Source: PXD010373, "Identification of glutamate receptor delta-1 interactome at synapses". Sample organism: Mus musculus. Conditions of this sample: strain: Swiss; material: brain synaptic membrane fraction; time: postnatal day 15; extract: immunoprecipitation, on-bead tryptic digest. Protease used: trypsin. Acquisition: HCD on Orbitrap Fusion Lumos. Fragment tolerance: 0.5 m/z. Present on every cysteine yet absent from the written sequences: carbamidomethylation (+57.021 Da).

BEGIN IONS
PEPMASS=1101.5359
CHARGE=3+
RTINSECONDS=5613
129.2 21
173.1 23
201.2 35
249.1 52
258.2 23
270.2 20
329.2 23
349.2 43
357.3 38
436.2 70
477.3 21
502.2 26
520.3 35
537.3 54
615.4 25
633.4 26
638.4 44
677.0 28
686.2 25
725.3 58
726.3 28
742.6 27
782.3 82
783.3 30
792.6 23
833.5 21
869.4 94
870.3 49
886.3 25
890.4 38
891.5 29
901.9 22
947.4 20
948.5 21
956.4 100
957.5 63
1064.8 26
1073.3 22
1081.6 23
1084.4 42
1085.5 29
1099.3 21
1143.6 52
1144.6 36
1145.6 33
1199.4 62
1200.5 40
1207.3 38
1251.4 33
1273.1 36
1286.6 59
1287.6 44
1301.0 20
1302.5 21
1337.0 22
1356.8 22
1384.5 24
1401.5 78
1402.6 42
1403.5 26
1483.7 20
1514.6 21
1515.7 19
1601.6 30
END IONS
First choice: SLGVYLQEGPVGSTLSLSLDSDQSSGSTTSSSR (high)
PTMs: none | Molecular formula: C136H224N38O57 | Calculated mass: 3301.5798 Da | Precursor mass error: +1.9 ppm | Protein's organism: Mus musculus | Precursor neutral mass: 3301.586 Da
Annotated peaks: 956.4 [y10], 869.4 [y9], 782.3 [y8], 1401.5 [y14], 436.2 [y4], 957.5 [y10 13C], 1199.4 [y12], 1286.6 [y13], 725.3 [y7], 537.3 [y5], 1143.6 [b11], 870.3 [y9 13C], 638.4 [y6], 349.2 [y3], 1084.4 [y11], 1402.6 [y14 13C], 1207.3 [y25++], 890.4 [b8], 357.3 [b4], 1144.6 [b11 13C], 520.3 [b5], 201.2 [b2], 1601.6 [y16], 783.3 [y8 13C], 1085.5 [y11 13C], 726.3 [y7 13C], 502.2 [b5-H2O], 633.4 [b6], 615.4 [b6-H2O], 1384.5 [y14-NH3], 173.1 [a2], 329.2 [a4], 258.2 [b3], 1514.6 [y15], 947.4 [b9], 1483.7 [b15-H2O], 1515.7 [y15 13C]